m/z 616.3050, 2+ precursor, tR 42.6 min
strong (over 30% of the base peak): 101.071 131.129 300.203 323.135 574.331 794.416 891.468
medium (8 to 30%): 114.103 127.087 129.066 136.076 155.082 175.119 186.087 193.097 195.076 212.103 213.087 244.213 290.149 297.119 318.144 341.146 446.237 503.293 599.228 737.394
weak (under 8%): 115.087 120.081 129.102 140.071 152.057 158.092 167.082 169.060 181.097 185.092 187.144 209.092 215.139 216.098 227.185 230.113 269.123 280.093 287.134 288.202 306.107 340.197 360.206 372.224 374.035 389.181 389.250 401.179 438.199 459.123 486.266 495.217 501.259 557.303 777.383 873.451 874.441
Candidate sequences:
1) [Gln->pyro-Glu]-QTQPGYANTLR (99%)
Precursor mass error: -3.1 ppm | Species: Homo sapiens | Residues whose order the peaks leave open: Q1-T2
Marked peaks:
- imm(Q), 101.071
- int PG-CO, 127.087
- imm(Y), 136.076
- int PG, 155.082
- y1-NH3, 158.092
- y1, 175.119
- a2, 185.092
- int AN, 186.087
- int TL-CO, 187.144
- b2-H2O, 195.076
- int TQ-H2O, 212.103
- b2, 213.087
- int TL, 215.139
- int NT, 216.098
- int TQ, 230.113
- int ANT-H2O, 269.123
- int ANT, 287.134
- y2, 288.202
- int PGY, 318.144
- b3-H2O, 323.135
- b3, 341.146
- y3-NH3, 372.224
- int PGYA, 389.181
- y3, 389.250
- b4, 438.199
- y8++, 446.237
- y4-NH3, 486.266
- b5, 495.217
- y9-H2O++, 501.259
- y4, 503.293
- y5-NH3, 557.303
- y5, 574.331
- y6, 737.394
- y7-NH3, 777.383
- y7, 794.416
- y8-H2O, 873.451
- y8-NH3, 874.441
- y8, 891.468

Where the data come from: Sample species: Homo sapiens. The study characterises protein phosphorylation changes in human primary macrophages infected with influenza A virus (H3N2 Udorn) for 6 hours, compared with uninfected cells. Digested lysates were fractionated by strong cation exchange, and the fractions were phosphopeptide-enriched and analysed by LC-MS/MS. HEPES/NP-40 lysis, reduction, alkylation, in-solution trypsin digestion, C18 desalting, SCX fractionation, Fe-IMAC phosphopeptide enrichment; EASY-nLC C18 nano-LC on a Q Exactive, positive-mode DDA top-10 HCD, 110 min gradient. Sample details: material: primary macrophages; treatment: uninfected; time: 6 h; extract: phosphopeptide enrichment (iron affinity); method: Q Exactive positive DDA top10 HCD, 110 min gradient. Frag. method: HCD.